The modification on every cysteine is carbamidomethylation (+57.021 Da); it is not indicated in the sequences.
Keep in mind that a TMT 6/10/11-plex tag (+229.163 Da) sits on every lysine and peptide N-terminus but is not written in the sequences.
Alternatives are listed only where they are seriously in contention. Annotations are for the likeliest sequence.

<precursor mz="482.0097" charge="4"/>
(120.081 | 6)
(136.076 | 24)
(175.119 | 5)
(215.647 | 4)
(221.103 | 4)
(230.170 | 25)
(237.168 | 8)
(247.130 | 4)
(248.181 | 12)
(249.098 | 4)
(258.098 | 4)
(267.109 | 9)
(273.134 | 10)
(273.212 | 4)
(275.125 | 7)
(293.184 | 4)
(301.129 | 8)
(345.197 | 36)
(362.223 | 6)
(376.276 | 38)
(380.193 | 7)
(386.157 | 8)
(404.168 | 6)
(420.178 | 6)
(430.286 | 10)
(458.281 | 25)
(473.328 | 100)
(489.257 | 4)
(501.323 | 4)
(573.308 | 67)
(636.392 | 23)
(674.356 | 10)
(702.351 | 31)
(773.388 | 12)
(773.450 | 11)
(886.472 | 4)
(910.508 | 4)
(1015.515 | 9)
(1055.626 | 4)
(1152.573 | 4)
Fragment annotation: y1 = 376.276, y2 = 473.328, y2++ = 237.168, y3 = 636.392, y4 = 773.450, y5 = 910.508, b1 = 345.197, b2 = 458.281, b3 = 573.308, b4 = 702.351, b5 = 773.388, b6 = 886.472, b7 = 1015.515, b8 = 1152.573, a2 = 430.286, a4 = 674.356, int(HH-CO) = 247.130, int(EH-H2O) = 249.098, int(EH) = 267.109, int(HY-CO) = 273.134, int(HH) = 275.125, int(HY) = 301.129, int(LEH) = 380.193, int(EHH-H2O) = 386.157, int(EHH) = 404.168, Imm-Y = 136.076, cleaved tag = 230.170
First choice: DIDEALEHHYPK
Match probability: 99%
Elemental formula: C81[13C]8H135N19[15N]2O26 | Precursor mass error: +0.0 ppm | Matched intensity: 88% | Backbone bonds with an ion: 11 of 11 | Precursor neutral mass: 1924.010 Da | Order taken from the database: none

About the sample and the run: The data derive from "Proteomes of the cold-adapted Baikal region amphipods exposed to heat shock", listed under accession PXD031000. Sample details: organism: Eulimnogammarus verrucosus; material: whole body; mixed conditions: heat shock (24.6 °C, 24 h), control 6 °C before and after exposition, pooled reference. Digestion was done with trypsin. Source instrument: Q Exactive. Fragment m/z values are singly charged equivalents where a charge could be assigned, and as recorded otherwise.